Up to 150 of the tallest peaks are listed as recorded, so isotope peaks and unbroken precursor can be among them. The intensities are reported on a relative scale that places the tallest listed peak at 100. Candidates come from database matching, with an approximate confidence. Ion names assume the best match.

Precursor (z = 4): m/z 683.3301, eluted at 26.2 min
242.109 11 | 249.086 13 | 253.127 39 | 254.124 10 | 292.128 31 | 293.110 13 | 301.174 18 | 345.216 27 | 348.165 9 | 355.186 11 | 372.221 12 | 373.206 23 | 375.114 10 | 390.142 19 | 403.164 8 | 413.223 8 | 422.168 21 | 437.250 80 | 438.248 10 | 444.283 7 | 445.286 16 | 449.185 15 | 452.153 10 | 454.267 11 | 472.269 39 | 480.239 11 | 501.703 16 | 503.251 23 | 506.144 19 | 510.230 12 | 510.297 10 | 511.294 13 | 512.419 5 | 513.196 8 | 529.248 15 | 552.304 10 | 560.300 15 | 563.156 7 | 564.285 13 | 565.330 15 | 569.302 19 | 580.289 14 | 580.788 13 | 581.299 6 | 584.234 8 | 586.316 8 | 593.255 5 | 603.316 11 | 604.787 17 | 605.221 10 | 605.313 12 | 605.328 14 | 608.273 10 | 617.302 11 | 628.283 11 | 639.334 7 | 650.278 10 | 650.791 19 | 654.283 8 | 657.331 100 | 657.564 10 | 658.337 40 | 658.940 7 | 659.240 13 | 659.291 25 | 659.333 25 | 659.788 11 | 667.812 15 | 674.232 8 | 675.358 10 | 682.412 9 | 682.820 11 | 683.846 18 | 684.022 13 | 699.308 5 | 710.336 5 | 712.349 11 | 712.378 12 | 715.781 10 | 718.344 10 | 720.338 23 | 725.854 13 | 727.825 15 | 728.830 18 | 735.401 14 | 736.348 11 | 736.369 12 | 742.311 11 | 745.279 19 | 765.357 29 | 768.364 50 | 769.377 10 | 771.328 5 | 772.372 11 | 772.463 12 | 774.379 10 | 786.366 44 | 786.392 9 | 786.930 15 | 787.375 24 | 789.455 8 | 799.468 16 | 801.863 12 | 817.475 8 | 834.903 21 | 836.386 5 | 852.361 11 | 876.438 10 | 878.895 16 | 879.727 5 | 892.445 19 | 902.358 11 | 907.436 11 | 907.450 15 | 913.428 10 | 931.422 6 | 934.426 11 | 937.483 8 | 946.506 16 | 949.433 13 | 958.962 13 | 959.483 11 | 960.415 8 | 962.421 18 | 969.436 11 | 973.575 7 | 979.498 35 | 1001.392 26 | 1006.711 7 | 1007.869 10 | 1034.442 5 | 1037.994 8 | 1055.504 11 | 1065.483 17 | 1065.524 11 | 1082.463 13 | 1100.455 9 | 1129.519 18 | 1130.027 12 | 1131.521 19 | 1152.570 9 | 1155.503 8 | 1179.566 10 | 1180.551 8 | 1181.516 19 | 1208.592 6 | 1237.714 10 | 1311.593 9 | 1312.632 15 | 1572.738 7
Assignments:
  242.109 b3-H2O
  253.127 y2
  292.128 int. GYA
  373.206 b4
  375.114 int. DSGD
  437.250 y4
  454.267 b5-H2O
  472.269 b5
  513.196 int. YEGY
  580.289 y10^2
  580.788 y10^2 13C
  603.316 b6
  657.331 y6
  658.337 y6 13C
  718.344 b7
  727.825 b15-H2O^2
  768.364 y7-H2O
  786.366 y7
  787.375 y7 13C
  834.903 b17^2
  931.422 y8-H2O
  949.433 y8
  1034.442 b11
  1055.504 y20-H2O^2
  1179.566 y22^2
Best candidate: TTGIVMDSGDGVTHTVPIYEGYALPH
ID confidence: 0.90
Theoretical neutral mass: 2729.3007 Da | Cleavages seen: 12 of 25 | Observed mass: 2729.291 Da | Termini: one end was not made by the enzyme | Residues the ladder does not order: T1-I4, S8-G11, V12-V16, G21-Y22, A23-L24, P25-H26

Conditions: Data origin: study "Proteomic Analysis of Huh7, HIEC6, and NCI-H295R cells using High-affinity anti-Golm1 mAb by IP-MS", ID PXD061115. The sample was taken from Homo sapiens. Experimental condition: strain: NCI-H295R; treatment: control IgG pull-down; extract: immunoprecipitation. Proteins were cut into peptides with trypsin. Instrument of acquisition: Bruker Daltonics timsTOF series.